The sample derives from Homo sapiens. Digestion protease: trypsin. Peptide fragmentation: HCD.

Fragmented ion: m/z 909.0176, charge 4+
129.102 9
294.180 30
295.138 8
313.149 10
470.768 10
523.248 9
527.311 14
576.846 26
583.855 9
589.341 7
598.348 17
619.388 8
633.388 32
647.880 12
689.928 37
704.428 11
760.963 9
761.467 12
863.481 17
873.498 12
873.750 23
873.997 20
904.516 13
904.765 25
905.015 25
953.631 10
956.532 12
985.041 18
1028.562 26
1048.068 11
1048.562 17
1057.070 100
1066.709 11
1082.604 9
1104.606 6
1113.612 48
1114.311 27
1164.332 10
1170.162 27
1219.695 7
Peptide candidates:
  AAPSQPRVFKLVLLGSGSVGKSSLALRYVKNDFK (90%)
Modifications: none | Calculated mass: 3632.0566 Da | Precursor mass error: -4.2 ppm | Share of listed intensity explained: 75% | Backbone bonds with an ion: 13 of 33 | From protein: Ras-related protein Rab-17 (RAB17, Q9H0T7) | Residues: 12-45 | Protein's organism: Homo sapiens | Neutral mass: 3632.041 Da
Explained peaks:
129.102 9 y(1)-H2O
294.180 30 y(2)
295.138 8 int. PSQ-H2O
313.149 10 int. PSQ
470.768 10 unassigned
523.248 9 y(4)
527.311 14 unassigned
576.846 26 unassigned
583.855 9 unassigned
589.341 7 b(11)-H2O++
598.348 17 b(11)++
619.388 8 unassigned
633.388 32 unassigned
647.880 12 b(12)++
689.928 37 unassigned
704.428 11 b(13)++
760.963 9 b(14)++
761.467 12 b(14)++ isotope
863.481 17 y(15)++
873.498 12 y(32)++++
873.750 23 y(32)++++ isotope
873.997 20 y(32)++++ 2nd isotope
904.516 13 parent-H2O++++
904.765 25 parent-NH3++++
905.015 25 b(18)++
953.631 10 unassigned
956.532 12 y(17)++
985.041 18 y(18)++
1028.562 26 y(19)++
1048.068 11 y(20)-H2O++
1048.562 17 y(20)-NH3++
1057.070 100 y(20)++
1066.709 11 unassigned
1082.604 9 b(10)
1104.606 6 y(21)-H2O++
1113.612 48 y(21)++
1114.311 27 unassigned
1164.332 10 y(32)+++
1170.162 27 y(22)++
1219.695 7 y(23)++